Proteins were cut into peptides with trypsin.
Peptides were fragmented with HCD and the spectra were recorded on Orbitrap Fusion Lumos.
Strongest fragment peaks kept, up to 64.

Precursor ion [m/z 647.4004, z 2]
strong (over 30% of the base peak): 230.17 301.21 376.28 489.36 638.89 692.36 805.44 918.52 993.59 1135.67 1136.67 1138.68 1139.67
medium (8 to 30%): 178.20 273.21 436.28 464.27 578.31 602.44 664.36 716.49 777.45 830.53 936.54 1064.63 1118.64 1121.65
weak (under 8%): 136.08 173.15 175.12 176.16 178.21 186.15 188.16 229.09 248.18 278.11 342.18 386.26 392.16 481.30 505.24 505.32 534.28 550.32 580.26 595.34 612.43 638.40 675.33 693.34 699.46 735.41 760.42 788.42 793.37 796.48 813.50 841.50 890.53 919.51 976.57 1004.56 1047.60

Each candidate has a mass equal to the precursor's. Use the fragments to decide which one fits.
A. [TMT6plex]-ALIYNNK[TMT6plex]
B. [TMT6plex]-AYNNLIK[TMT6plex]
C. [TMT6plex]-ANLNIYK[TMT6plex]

B.

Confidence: 0.99
Peak identities: Y immonium = 136.08, internal NN = 229.09, intact tag = 230.17, a1 = 273.21, internal YN = 278.11, b1 = 301.21, internal NNL = 342.18, y1 = 376.28, internal YNN = 392.16, a2 = 436.28, b2 = 464.27, y2 = 489.36, internal YNNL = 505.24, a3 = 550.32, b3 = 578.31, y3 = 602.44, precursor-18(2+) = 638.40, precursor-17(2+) = 638.89, a4 = 664.36, b4-17 = 675.33, b4 = 692.36, y4-17 = 699.46, y4 = 716.49, a5 = 777.45, b5-17 = 788.42, b5 = 805.44, y5-17 = 813.50, y5 = 830.53, a6 = 890.53, b6 = 918.52, y6-17 = 976.57, y6 = 993.59